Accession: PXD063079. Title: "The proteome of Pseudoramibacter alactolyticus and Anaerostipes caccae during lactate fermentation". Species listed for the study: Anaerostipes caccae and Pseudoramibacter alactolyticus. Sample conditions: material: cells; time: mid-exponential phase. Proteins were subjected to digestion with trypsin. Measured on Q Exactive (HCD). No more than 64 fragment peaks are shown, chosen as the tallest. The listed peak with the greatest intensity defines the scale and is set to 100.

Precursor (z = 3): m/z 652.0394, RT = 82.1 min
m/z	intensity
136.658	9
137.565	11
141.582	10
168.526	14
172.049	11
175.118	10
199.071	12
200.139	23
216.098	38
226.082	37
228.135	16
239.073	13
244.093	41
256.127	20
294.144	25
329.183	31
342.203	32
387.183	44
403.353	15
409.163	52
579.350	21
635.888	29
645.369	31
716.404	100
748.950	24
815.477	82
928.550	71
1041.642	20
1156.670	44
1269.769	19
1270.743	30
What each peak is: 175.118 [y1+] | 645.369 [y5+] | 716.404 [y6+] | 815.477 [y7+] | 928.550 [y8+] | 1041.642 [y9+] | 1156.670 [y10+] | 1269.769 [y11+] | 748.950 [y13++] | 244.093 [b2+] | 226.082 [b2-H2O+] | 216.098 [a2+] | 329.183 [a3+] | 200.139 [internal NI-CO] | 228.135 [internal NI] | 342.203 [internal IID]
Leading candidate: ENITNIIDLLVADLNKR
Probability: 99%
Modified residues: none
Molecular formula: C85H148N24O28
Explained intensity: 66%
Bonds covered: 10 of 16
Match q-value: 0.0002
Neutral mass: 1953.096 Da
Stretches of unproven order: E1-N2, I3-T4, N5-I6, D13-K16